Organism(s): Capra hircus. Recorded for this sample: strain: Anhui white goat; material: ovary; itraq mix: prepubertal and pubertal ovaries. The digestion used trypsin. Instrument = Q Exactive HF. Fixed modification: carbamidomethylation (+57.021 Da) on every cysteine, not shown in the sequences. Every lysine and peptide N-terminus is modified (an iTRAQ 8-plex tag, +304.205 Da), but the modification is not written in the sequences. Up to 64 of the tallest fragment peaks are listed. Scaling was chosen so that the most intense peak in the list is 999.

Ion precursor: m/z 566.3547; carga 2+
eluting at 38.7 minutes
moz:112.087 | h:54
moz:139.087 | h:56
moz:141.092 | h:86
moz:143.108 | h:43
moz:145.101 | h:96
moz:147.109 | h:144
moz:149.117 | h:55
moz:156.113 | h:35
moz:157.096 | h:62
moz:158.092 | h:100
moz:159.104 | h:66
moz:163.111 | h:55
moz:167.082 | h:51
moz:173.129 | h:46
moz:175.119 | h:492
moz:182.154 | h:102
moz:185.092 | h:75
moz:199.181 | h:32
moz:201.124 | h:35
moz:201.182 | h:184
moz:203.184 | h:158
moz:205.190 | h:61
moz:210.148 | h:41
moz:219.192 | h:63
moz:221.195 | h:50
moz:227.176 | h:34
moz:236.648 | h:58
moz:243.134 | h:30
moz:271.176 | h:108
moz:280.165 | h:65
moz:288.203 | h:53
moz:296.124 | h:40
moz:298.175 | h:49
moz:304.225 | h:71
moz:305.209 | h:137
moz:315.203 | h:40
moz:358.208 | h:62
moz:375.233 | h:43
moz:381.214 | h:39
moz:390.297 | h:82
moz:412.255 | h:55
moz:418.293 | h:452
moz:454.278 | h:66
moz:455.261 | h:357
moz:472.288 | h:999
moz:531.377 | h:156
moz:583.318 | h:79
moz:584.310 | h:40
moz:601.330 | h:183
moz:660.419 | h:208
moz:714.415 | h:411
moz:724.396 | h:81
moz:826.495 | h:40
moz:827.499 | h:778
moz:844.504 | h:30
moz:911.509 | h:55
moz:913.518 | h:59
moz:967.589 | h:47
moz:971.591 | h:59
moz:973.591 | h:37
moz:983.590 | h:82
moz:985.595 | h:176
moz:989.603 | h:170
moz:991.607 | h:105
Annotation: 112.087 imm R-NH3, 157.096 internal PS-CO, 158.092 y1-NH3, 167.082 internal PS-H2O, 173.129 internal SL-CO, 175.119 y1, 185.092 internal PS, 201.124 internal SL, 236.648 y4^2, 243.134 internal IE, 271.176 y2-NH3, 280.165 internal PSL-H2O, 288.203 y2, 298.175 internal PSL, 358.208 y3-NH3, 375.233 y3, 390.297 a1, 418.293 b1, 454.278 y4-H2O, 455.261 y4-NH3, 472.288 y4, 531.377 b2, 583.318 y5-H2O, 584.310 y5-NH3, 601.330 y5, 660.419 b3, 714.415 y6, 826.495 b5-H2O, 844.504 b5
Assignment: IIEPSLR (fair, 80%) / LLEPSLR (speculative, 20%)
The I/L forms fit the peaks equally well.
Observed mass: 1130.695 Da